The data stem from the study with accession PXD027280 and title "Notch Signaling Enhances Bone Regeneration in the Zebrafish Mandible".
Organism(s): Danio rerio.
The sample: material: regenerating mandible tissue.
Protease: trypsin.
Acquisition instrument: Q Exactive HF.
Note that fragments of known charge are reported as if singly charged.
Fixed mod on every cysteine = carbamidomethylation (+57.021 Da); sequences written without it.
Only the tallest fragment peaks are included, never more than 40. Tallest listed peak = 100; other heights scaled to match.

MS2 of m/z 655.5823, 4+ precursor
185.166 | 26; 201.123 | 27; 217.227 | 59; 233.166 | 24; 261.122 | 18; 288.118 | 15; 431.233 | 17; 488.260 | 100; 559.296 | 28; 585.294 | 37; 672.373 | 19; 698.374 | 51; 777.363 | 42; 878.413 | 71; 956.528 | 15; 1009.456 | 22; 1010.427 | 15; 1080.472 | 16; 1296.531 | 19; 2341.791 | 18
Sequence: SPISEALISGVAVVSEAMTGETVEDK, probability 0.60; or other, probability 0.40
Interpreted peaks:
- 777.363: y7
- 878.413: y8
- 1009.456: y9
- 585.294: b6
- 698.374: b7
- 288.118: int. SEA